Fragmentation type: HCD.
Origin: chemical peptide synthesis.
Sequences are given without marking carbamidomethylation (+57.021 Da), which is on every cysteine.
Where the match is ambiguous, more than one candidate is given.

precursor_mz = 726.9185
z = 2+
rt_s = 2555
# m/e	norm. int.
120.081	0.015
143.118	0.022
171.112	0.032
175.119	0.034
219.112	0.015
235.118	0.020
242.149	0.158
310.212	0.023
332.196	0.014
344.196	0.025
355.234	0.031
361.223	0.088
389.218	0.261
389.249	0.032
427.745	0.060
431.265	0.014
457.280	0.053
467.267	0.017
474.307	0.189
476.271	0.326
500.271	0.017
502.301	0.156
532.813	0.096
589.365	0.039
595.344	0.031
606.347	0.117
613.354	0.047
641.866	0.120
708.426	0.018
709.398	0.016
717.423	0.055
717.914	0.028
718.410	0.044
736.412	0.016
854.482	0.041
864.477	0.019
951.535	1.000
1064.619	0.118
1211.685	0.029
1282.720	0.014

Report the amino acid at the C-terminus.
R, arginine.

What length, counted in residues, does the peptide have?
A total of 13 residues.

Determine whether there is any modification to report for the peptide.
Nope.

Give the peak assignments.
y1 = 175.12, y3 = 389.25, y5 = 589.37, y6 = 717.42, y7 = 854.48, y7(2+) = 427.75, y8 = 951.54, y8(2+) = 476.27, y9 = 1064.62, y9(2+) = 532.81, y10 = 1211.69, y10(2+) = 606.35, y11 = 1282.72, y11(2+) = 641.87, b2 = 171.11, b3 = 242.15, b4 = 389.22, b5 = 502.30, b7 = 736.41, b8 = 864.48, y8-18(2+) = 467.27, a2 = 143.12, a4 = 361.22, a5 = 474.31, precursor-18(2+) = 717.91, precursor-17(2+) = 718.41, internal-AF = 219.11, internal-PH = 235.12, internal-LAF = 332.20, imm. F = 120.08

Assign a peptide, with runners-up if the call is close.
GLAFLPHQTVTIR
Assignment confidence: 99%